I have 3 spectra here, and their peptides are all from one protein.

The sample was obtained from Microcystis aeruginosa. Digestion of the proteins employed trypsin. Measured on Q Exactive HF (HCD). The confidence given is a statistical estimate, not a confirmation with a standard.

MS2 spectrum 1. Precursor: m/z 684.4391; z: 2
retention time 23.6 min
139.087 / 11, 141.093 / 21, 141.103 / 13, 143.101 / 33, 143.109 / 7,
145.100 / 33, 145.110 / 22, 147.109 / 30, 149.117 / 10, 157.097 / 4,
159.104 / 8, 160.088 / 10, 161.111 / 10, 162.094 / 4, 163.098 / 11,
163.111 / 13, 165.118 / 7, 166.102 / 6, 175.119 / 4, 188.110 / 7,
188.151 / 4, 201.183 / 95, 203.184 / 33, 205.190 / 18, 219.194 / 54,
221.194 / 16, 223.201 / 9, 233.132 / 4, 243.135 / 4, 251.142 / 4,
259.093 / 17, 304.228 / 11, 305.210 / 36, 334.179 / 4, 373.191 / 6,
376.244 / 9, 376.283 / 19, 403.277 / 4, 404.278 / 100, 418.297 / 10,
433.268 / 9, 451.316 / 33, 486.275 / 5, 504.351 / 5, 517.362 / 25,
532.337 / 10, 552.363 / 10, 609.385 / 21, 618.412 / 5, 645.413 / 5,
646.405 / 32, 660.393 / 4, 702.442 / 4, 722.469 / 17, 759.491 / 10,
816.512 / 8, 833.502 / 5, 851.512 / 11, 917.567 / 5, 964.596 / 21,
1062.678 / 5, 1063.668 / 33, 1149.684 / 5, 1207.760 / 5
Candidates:
  [+304.2054]-VIELGTK[+304.2054] (0.99)
Peak assignments:
139.087 / 11 [unassigned], 141.093 / 21 [unassigned], 141.103 / 13 [unassigned], 143.101 / 33 [unassigned], 143.109 / 7 [unassigned],
145.100 / 33 [unassigned], 145.110 / 22 [unassigned], 147.109 / 30 [unassigned], 149.117 / 10 [unassigned], 157.097 / 4 [unassigned],
159.104 / 8 [unassigned], 160.088 / 10 [unassigned], 161.111 / 10 [unassigned], 162.094 / 4 [unassigned], 163.098 / 11 [unassigned],
163.111 / 13 [unassigned], 165.118 / 7 [unassigned], 166.102 / 6 [unassigned], 175.119 / 4 [unassigned], 188.110 / 7 [unassigned],
188.151 / 4 [unassigned], 201.183 / 95 [unassigned], 203.184 / 33 [unassigned], 205.190 / 18 [unassigned], 219.194 / 54 [unassigned],
221.194 / 16 [unassigned], 223.201 / 9 [unassigned], 233.132 / 4 [unassigned], 243.135 / 4 [unassigned], 251.142 / 4 [unassigned],
259.093 / 17 [unassigned], 304.228 / 11 [unassigned], 305.210 / 36 [tag ion], 334.179 / 4 [unassigned], 373.191 / 6 [unassigned],
376.244 / 9 [unassigned], 376.283 / 19 [a1], 403.277 / 4 [unassigned], 404.278 / 100 [b1], 418.297 / 10 [unassigned],
433.268 / 9 [unassigned], 451.316 / 33 [y1], 486.275 / 5 [unassigned], 504.351 / 5 [unassigned], 517.362 / 25 [b2],
532.337 / 10 [unassigned], 552.363 / 10 [y2], 609.385 / 21 [y3], 618.412 / 5 [a3], 645.413 / 5 [unassigned],
646.405 / 32 [b3], 660.393 / 4 [unassigned], 702.442 / 4 [unassigned], 722.469 / 17 [y4], 759.491 / 10 [b4],
816.512 / 8 [b5], 833.502 / 5 [y5-H2O], 851.512 / 11 [y5], 917.567 / 5 [unassigned], 964.596 / 21 [y6],
1062.678 / 5 [unassigned], 1063.668 / 33 [unassigned], 1149.684 / 5 [unassigned], 1207.760 / 5 [unassigned]

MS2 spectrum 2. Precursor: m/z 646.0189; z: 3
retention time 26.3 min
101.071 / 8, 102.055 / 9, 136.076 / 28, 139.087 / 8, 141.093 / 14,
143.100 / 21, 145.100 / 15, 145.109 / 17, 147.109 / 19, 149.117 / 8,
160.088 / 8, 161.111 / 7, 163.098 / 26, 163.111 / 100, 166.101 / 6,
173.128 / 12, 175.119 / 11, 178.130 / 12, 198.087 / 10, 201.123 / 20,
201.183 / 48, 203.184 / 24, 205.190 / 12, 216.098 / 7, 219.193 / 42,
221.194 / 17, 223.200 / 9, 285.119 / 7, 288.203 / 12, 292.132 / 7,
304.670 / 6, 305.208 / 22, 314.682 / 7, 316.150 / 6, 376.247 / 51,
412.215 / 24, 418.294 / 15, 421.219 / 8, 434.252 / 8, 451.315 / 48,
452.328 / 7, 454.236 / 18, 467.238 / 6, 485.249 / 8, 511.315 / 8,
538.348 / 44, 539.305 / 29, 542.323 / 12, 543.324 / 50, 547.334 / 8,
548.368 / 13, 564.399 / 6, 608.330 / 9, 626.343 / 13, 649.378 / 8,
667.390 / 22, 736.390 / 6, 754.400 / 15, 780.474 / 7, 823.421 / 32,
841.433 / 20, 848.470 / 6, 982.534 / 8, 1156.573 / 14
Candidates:
  [+304.2054]-AYSQSISDLESK[+304.2054] (0.99)
Peak assignments:
101.071 / 8 [imm(Q)], 102.055 / 9 [imm(E)], 136.076 / 28 [imm(Y)], 139.087 / 8 [unassigned], 141.093 / 14 [unassigned],
143.100 / 21 [unassigned], 145.100 / 15 [unassigned], 145.109 / 17 [unassigned], 147.109 / 19 [unassigned], 149.117 / 8 [unassigned],
160.088 / 8 [unassigned], 161.111 / 7 [unassigned], 163.098 / 26 [unassigned], 163.111 / 100 [unassigned], 166.101 / 6 [unassigned],
173.128 / 12 [unassigned], 175.119 / 11 [unassigned], 178.130 / 12 [unassigned], 198.087 / 10 [unassigned], 201.123 / 20 [unassigned],
201.183 / 48 [unassigned], 203.184 / 24 [unassigned], 205.190 / 12 [unassigned], 216.098 / 7 [unassigned], 219.193 / 42 [unassigned],
221.194 / 17 [unassigned], 223.200 / 9 [unassigned], 285.119 / 7 [unassigned], 288.203 / 12 [unassigned], 292.132 / 7 [unassigned],
304.670 / 6 [unassigned], 305.208 / 22 [unassigned], 314.682 / 7 [unassigned], 316.150 / 6 [int(ISD)], 376.247 / 51 [b1],
412.215 / 24 [unassigned], 418.294 / 15 [unassigned], 421.219 / 8 [unassigned], 434.252 / 8 [unassigned], 451.315 / 48 [y1],
452.328 / 7 [unassigned], 454.236 / 18 [unassigned], 467.238 / 6 [unassigned], 485.249 / 8 [unassigned], 511.315 / 8 [a2],
538.348 / 44 [y2], 539.305 / 29 [unassigned], 542.323 / 12 [unassigned], 543.324 / 50 [unassigned], 547.334 / 8 [unassigned],
548.368 / 13 [unassigned], 564.399 / 6 [unassigned], 608.330 / 9 [b3-H2O], 626.343 / 13 [b3], 649.378 / 8 [y3-H2O],
667.390 / 22 [y3], 736.390 / 6 [b4-H2O], 754.400 / 15 [b4], 780.474 / 7 [y4], 823.421 / 32 [b5-H2O],
841.433 / 20 [b5], 848.470 / 6 [unassigned], 982.534 / 8 [y6], 1156.573 / 14 [b8]

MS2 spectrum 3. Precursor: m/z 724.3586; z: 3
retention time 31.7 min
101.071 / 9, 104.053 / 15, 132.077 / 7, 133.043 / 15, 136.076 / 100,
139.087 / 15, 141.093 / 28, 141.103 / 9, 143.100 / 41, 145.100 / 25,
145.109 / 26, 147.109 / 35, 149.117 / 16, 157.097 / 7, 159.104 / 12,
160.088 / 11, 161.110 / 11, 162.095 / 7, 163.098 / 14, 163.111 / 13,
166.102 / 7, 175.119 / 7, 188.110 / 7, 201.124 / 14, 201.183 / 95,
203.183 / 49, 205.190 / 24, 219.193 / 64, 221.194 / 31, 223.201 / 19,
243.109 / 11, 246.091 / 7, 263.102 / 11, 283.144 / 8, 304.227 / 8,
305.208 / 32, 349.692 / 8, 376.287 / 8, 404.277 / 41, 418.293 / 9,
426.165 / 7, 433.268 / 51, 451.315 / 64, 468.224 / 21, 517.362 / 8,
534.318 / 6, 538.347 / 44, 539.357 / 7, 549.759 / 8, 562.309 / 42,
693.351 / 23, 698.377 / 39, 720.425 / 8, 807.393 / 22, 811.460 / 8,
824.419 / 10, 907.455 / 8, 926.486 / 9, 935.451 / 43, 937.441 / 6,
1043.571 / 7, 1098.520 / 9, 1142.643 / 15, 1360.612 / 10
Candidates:
  [+304.2054]-QEMNQYFDLC[+57.0215]SK[+304.2054] (0.99)
Peak assignments:
101.071 / 9 [imm(Q)], 104.053 / 15 [imm(M)], 132.077 / 7 [unassigned], 133.043 / 15 [imm(C(cam))], 136.076 / 100 [imm(Y)],
139.087 / 15 [unassigned], 141.093 / 28 [unassigned], 141.103 / 9 [unassigned], 143.100 / 41 [unassigned], 145.100 / 25 [unassigned],
145.109 / 26 [unassigned], 147.109 / 35 [unassigned], 149.117 / 16 [unassigned], 157.097 / 7 [unassigned], 159.104 / 12 [unassigned],
160.088 / 11 [unassigned], 161.110 / 11 [unassigned], 162.095 / 7 [unassigned], 163.098 / 14 [unassigned], 163.111 / 13 [unassigned],
166.102 / 7 [unassigned], 175.119 / 7 [unassigned], 188.110 / 7 [unassigned], 201.124 / 14 [unassigned], 201.183 / 95 [unassigned],
203.183 / 49 [unassigned], 205.190 / 24 [unassigned], 219.193 / 64 [unassigned], 221.194 / 31 [unassigned], 223.201 / 19 [unassigned],
243.109 / 11 [unassigned], 246.091 / 7 [unassigned], 263.102 / 11 [unassigned], 283.144 / 8 [unassigned], 304.227 / 8 [unassigned],
305.208 / 32 [tag ion], 349.692 / 8 [y3++], 376.287 / 8 [unassigned], 404.277 / 41 [unassigned], 418.293 / 9 [unassigned],
426.165 / 7 [int(YFD)], 433.268 / 51 [b1], 451.315 / 64 [y1], 468.224 / 21 [unassigned], 517.362 / 8 [unassigned],
534.318 / 6 [a2], 538.347 / 44 [y2], 539.357 / 7 [unassigned], 549.759 / 8 [unassigned], 562.309 / 42 [b2],
693.351 / 23 [b3], 698.377 / 39 [y3], 720.425 / 8 [unassigned], 807.393 / 22 [b4], 811.460 / 8 [y4],
824.419 / 10 [unassigned], 907.455 / 8 [a5], 926.486 / 9 [y5], 935.451 / 43 [b5], 937.441 / 6 [unassigned],
1043.571 / 7 [unassigned], 1098.520 / 9 [b6], 1142.643 / 15 [unassigned], 1360.612 / 10 [b8]

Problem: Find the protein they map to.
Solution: Phycobiliprotein ApcE (apcE, B0JW16).

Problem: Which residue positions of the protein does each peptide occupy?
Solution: AYSQSISDLESK (305-316), QEMNQYFDLCSK (622-633), VIELGTK (805-811).

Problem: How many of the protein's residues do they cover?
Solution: 3% coverage, from 31 of 901 residues.